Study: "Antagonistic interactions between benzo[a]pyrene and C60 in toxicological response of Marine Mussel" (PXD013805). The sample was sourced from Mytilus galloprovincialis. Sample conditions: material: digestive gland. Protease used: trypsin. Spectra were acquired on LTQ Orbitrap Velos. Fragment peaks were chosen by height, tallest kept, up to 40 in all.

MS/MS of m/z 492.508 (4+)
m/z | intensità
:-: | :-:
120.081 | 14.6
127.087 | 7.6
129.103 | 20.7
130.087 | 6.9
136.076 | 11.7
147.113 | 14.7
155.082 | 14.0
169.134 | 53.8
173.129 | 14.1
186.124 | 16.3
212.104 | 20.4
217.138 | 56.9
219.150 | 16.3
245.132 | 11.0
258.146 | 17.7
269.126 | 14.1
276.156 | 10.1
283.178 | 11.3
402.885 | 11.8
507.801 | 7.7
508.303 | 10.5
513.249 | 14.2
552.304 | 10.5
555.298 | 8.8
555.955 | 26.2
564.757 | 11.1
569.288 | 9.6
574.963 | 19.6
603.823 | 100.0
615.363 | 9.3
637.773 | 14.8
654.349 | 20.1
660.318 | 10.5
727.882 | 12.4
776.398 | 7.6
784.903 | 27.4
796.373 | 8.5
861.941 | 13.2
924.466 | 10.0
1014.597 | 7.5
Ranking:
1) IMGPNFTPGKKEDLYEK [very strong]
Molecular formula: C89H139N21O27S
Share of listed intensity explained: 77%
Bond coverage: 12 of 16
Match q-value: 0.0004
Organism: Mytilus galloprovincialis
Precursor neutral mass: 1966.003 Da
Residues whose order the peaks leave open: I1-M2, G9-K10, E12-D13, L14-Y15
Peak assignments:
603.82 y10++
217.14 a2
784.90 y13++
555.96 y14+++
129.10 y1-H2O
212.10 int(PN)
654.35 y11++
574.96 y15+++
258.15 y2-H2O
186.12 int(GK)
147.11 y1
120.08 imm. F
513.25 b5
269.13 int(GPN)
155.08 int(GP)
861.94 y15++
727.88 y12++
402.89 y10+++
136.08 imm. Y
283.18 int(PGK)
245.13 b2
552.30 y4
660.32 b6
276.16 y2
924.47 y7
555.30 y9++
796.37 y6
127.09 int(GP-CO)
130.09 y1-NH3